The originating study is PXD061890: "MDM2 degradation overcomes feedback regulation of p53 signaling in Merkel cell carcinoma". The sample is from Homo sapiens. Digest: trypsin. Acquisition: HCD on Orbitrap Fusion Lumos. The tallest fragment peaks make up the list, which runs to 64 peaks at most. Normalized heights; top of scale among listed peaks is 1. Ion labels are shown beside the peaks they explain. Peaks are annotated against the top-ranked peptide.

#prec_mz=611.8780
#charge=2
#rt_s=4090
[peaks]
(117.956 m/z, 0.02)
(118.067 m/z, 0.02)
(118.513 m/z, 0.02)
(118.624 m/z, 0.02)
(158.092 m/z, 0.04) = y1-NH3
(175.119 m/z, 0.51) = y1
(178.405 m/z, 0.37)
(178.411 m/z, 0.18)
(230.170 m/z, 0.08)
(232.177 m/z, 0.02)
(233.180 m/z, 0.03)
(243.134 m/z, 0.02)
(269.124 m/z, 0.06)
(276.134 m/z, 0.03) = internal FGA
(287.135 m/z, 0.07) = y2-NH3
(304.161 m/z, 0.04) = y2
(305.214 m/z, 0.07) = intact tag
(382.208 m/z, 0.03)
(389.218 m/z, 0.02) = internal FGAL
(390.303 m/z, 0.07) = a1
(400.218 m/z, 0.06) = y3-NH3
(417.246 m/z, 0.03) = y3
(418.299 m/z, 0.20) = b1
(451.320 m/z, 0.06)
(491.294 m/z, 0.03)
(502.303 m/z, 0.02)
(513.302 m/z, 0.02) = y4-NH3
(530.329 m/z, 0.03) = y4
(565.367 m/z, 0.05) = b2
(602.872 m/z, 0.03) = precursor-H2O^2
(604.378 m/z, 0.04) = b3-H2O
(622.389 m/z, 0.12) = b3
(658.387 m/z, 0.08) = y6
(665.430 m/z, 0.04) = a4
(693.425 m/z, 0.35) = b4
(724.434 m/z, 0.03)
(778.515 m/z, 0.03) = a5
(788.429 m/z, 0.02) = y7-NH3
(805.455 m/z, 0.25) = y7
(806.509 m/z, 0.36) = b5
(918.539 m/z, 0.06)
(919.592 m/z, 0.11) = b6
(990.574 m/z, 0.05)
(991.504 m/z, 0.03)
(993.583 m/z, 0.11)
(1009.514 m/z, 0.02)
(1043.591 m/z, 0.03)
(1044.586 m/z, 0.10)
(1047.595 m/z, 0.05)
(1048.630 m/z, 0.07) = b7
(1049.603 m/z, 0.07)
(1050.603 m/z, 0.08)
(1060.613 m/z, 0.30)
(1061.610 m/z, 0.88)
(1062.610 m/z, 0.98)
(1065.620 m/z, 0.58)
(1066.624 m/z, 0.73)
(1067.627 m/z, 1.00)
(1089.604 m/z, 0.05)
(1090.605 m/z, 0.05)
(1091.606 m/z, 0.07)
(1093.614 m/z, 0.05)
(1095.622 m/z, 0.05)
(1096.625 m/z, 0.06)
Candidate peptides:
  [TMTpro]-LFGALLER (confidence 99%)
Modifications: a TMTpro tag on the N-terminus
Formula: C51[13C]7H96N12[15N]2O14
Precursor mass error: +0.7 ppm
Backbone bonds with an ion: 7 of 7
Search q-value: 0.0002
Protein's organism: Homo sapiens